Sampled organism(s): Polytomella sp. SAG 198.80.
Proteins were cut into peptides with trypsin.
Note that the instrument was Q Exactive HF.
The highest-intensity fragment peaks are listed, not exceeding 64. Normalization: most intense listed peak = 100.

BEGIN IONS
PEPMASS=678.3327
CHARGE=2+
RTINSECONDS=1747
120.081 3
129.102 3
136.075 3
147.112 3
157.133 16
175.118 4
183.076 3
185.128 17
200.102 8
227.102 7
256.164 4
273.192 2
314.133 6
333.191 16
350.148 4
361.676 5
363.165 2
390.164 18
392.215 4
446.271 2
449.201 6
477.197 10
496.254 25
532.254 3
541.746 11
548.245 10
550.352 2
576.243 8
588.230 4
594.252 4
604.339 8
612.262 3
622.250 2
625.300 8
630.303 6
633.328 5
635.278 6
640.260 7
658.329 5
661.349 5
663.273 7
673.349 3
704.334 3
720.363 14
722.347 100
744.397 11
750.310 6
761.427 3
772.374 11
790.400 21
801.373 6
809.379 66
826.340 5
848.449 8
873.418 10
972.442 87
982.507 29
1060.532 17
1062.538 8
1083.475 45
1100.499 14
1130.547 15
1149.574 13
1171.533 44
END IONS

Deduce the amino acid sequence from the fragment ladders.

With m/z 678.3327 and charge 2+, the precursor has a neutral mass of 1354.651 Da.

The y ladder begins at 19.018 (water plus a proton) and is read from the C-terminus:
y1 147.112: +128.094 = K
y2 333.191: +186.079 = W
y3 496.254: +163.063 = Y
y4 625.300: +129.046 = E
y5 722.347: +97.047 = P
y6 809.379: +87.032 = S
y7 972.442: +163.063 = Y
y8 1100.499: +128.057 = Q
y9 1171.533: +71.034 = A
Intact peptide (MH+) less the final y ion: 184.13 = a gap (could be A + L/I, in either order)

b-ion series, N-terminus onward, starting at 1.007 (a proton):
b2 185.128: +184.121 = a gap (could be A + L/I, in either order)
b3 256.164: +71.036 = A

Result: (184.121 Da)AQYSPEYWK, incomplete where a mass is shown.

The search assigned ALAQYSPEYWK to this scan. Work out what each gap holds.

AL weighs 184.121, for the gap of 184.121.
The whole peptide comes to 1354.656 Da, against 1354.651 measured.

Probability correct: 0.99
Fragment matches: 129.10 [y1-H2O], 136.08 [Imm-Y], 147.11 [y1], 157.13 [a2], 185.13 [b2], 200.10 [internal AQ], 227.10 [internal PE], 256.16 [b3], 314.13 [internal SPE], 333.19 [y2], 350.15 [internal YW], 361.68 [y5++], 363.17 [internal AQY], 390.16 [internal PEY], 477.20 [internal YSPE], 496.25 [y3], 541.75 [y8-H2O++], 576.24 [internal PEYW], 625.30 [y4], 704.33 [y5-H2O], 722.35 [y5], 809.38 [y6], 972.44 [y7], 1083.48 [y8-NH3], 1100.50 [y8], 1171.53 [y9]